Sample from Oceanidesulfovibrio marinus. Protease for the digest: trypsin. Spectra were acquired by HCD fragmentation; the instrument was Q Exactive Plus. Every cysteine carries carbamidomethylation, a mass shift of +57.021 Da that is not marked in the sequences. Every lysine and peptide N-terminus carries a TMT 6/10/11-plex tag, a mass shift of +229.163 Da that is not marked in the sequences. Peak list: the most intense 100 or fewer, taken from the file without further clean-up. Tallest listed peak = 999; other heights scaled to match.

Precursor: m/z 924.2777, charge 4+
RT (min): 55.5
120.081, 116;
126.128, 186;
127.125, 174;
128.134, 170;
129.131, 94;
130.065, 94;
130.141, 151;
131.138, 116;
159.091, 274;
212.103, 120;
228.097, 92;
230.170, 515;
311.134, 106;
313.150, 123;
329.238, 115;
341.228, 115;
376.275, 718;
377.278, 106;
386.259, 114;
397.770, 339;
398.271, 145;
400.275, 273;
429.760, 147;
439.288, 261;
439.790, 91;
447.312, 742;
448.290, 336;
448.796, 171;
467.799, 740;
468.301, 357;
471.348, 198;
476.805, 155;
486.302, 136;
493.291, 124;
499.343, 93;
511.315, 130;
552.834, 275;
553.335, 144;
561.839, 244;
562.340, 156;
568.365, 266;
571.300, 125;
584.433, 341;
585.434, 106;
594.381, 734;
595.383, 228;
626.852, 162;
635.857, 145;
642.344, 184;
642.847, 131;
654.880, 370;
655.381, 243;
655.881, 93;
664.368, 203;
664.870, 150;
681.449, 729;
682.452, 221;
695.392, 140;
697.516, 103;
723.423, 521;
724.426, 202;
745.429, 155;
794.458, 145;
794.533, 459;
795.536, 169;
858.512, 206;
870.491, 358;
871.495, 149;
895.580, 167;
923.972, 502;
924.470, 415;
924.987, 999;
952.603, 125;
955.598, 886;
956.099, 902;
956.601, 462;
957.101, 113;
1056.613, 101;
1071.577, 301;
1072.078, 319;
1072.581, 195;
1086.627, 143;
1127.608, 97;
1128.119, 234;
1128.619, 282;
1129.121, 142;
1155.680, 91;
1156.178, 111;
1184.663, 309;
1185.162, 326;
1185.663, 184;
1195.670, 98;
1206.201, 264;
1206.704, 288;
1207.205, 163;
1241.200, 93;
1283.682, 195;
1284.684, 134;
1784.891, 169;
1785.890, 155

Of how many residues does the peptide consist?
Length: 28 residues.

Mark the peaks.
376.28 (y1 +K); 447.31 (y2 +A); 594.38 (y3 +F); 723.42 (y4 +E); 870.49 (y5 +F); 1283.68 (y9); 642.34 (y9^2); 1784.89 (y14); 1071.58 (y15^2 +K); 1128.12 (y16^2 +L); 1184.66 (y17^2 +I); 1241.20 (y18^2 +I); 329.24 (b1 +V); 400.28 (b2 +A); 568.37 (b4 +PA); 681.45 (b5 +I); 794.53 (b6 +L); 895.58 (b7 +T); 952.60 (b8 +G); 955.60 (b14^2); 1155.68 (b18^2); 1206.20 (b19^2 +T); 1195.67 (b10-H2O); 212.10 (PN internal); 313.15 (TPN internal); 471.35 (LK internal); 553.34 (PAILTG internal); 584.43 (ILK internal); 697.52 (IILK internal); 120.08 (immonium F); 230.17 (intact tag); 126.13 (tag reporter); 127.13 (tag reporter); 128.13 (tag reporter); 129.13 (tag reporter); 130.14 (tag reporter); 131.14 (tag reporter); 377.28 (y1 13C); 585.43 (ILK internal 13C); 595.38 (y3 13C); 642.85 (y9^2 13C); 682.45 (b5 13C); 724.43 (y4 13C); 795.54 (b6 13C); 871.50 (y5 13C); 956.10 (b14^2 13C); 956.60 (b14^2 13C2); 957.10 (b14^2 13C3); 1072.08 (y15^2 13C); 1072.58 (y15^2 13C2); 1128.62 (y16^2 13C); 1129.12 (y16^2 13C2); 1156.18 (b18^2 13C); 1185.16 (y17^2 13C); 1185.66 (y17^2 13C2); 1206.70 (b19^2 13C); 1207.21 (b19^2 13C2); 1284.68 (y9 13C); 1785.89 (y14 13C)

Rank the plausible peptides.
VAPAILTGCTIILKPSSETPNTTFEFAK
Estimated probability: 99%